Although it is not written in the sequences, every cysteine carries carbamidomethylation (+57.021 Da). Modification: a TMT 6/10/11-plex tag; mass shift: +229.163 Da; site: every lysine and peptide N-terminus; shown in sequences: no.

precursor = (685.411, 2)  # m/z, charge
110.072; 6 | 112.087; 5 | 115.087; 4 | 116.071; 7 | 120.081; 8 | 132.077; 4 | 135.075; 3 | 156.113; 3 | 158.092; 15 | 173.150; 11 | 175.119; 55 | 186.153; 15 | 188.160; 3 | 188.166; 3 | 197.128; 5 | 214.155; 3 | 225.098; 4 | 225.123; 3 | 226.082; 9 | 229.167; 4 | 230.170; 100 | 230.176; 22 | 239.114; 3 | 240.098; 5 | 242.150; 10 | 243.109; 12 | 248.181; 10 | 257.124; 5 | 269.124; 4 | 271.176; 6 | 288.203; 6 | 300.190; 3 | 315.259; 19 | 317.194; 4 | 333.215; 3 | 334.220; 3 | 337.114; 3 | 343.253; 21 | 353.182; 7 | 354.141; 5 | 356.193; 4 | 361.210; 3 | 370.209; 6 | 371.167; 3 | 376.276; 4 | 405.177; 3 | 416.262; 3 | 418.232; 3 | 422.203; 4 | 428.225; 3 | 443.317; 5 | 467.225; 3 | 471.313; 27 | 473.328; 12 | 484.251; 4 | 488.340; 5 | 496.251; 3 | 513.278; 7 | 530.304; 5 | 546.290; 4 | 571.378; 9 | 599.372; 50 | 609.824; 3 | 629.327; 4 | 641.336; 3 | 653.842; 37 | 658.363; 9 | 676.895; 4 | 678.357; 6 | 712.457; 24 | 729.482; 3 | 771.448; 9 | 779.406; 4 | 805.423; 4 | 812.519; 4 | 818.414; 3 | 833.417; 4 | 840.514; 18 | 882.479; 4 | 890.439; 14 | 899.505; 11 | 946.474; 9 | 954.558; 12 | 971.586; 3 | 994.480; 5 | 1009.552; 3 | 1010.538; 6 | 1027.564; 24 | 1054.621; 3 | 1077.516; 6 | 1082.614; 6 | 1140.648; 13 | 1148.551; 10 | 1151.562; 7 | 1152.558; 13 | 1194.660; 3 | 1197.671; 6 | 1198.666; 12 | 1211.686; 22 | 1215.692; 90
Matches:
1. LQQLQNQIR - 99%
PTMs: only the fixed ones
Formula: C56[13C]4H105N18[15N]O17
Protein's organism: Homo sapiens
Precursor neutral mass: 1368.807 Da
Order not fixed by the main ion series: none
Fragment matches:
mz,ion
112.087,Imm-R-NH3
158.092,y1-NH3
175.119,y1
230.170,whole tag
271.176,y2-NH3
288.203,y2
315.259,a1
343.253,b1
356.193,internal-LQN
370.209,internal-QQL
371.167,internal-QNQ
416.262,y3
443.317,a2
471.313,b2
484.251,internal-QLQN
513.278,y4-NH3
530.304,y4
571.378,a3
599.372,b3
641.336,y5-NH3
658.363,y5
676.895,parent-NH3(2+)
712.457,b4
771.448,y6
812.519,a5
840.514,b5
882.479,y7-NH3
899.505,y7
954.558,b6
1010.538,y8-NH3
1027.564,y8
1054.621,a7
1082.614,b7

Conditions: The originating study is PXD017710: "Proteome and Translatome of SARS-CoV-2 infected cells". The sample material stems from Homo sapiens. Enzymatic digestion was performed using trypsin. Measured on Q Exactive HF (HCD).